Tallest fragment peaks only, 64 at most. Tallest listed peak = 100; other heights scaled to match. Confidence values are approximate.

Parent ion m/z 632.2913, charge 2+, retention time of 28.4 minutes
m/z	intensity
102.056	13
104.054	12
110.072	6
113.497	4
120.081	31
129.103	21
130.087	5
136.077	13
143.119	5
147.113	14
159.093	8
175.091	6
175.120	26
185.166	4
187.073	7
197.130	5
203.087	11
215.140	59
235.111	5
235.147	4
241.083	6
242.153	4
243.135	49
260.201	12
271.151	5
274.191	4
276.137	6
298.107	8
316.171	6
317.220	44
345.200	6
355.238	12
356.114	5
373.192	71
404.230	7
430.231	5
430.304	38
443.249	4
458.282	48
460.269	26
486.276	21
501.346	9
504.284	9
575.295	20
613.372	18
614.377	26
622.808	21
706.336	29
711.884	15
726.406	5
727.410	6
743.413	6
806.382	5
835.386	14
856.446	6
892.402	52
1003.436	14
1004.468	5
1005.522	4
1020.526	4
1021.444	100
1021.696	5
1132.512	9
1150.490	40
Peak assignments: 102.056 is immonium E, 104.054 is immonium M, 159.093 is immonium W, 175.120 is y1, 187.073 is internal-EG, 215.140 is a2, 243.135 is b2, 274.191 is y2, 460.269 is y3, 575.295 is y4, 706.336 is y5, 835.386 is y6, 892.402 is y7, 1003.436 is y8-H2O, 1021.444 is y8, 1150.490 is y9
Proposed sequence: IEEGEMDWVR [0.99]
Modifications: none | Monoisotopic mass: 1262.5601 Da | Intensity explained: 44% | Cleavages seen: 9 of 9 | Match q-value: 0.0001 | Measured neutral mass: 1262.568 Da | Residues the ladder does not order: none

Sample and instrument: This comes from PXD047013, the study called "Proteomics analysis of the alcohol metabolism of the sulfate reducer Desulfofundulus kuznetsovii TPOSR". Sample organism: Desulfofundulus sp. TPOSR. Experimental condition: strain: TPOSR (DSM 110707); genome: GCF_011393055.1; material: cells; treatment: lactate (20 mM) as electron donor; time: mid-exponential phase. Digestion of the proteins employed trypsin. Spectra were acquired by HCD fragmentation; the instrument was Orbitrap Exploris 480.